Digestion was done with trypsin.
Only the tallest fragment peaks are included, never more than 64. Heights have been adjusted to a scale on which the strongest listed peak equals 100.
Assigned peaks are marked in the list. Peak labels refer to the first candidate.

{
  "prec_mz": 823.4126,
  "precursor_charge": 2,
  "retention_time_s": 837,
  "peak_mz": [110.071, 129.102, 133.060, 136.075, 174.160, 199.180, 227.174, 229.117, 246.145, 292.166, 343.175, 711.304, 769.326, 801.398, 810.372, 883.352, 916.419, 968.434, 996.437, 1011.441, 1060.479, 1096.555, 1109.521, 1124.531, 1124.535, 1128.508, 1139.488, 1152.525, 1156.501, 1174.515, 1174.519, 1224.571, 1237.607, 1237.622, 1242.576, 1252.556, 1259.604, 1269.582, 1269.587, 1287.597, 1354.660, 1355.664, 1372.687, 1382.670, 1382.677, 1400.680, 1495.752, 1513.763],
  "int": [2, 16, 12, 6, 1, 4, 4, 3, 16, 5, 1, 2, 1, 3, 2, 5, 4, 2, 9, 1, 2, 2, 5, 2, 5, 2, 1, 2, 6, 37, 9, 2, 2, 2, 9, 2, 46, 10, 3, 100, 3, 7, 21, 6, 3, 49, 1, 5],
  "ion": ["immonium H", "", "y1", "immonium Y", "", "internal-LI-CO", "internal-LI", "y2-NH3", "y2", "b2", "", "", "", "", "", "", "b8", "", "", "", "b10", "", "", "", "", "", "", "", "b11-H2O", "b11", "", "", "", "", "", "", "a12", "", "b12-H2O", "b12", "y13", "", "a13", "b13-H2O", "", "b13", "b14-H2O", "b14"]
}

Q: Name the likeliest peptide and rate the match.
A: YKGEVSHDGSNLIIN
Assignment confidence: very strong, 98%

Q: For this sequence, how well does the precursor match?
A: From the calculated m/z, 823.4127, an error of -0.1 ppm follows.

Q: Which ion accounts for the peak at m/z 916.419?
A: m/z 916.419 corresponds to b8, i.e. the first 8 residues (YKGEVSHD), charge 1+.

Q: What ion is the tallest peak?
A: The identity of the m/z 1287.597 peak is b12: the first 12 residues (YKGEVSHDGSNL), charge 1+.

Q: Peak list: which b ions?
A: b2, b8, b10, b11, b12, b13 and b14.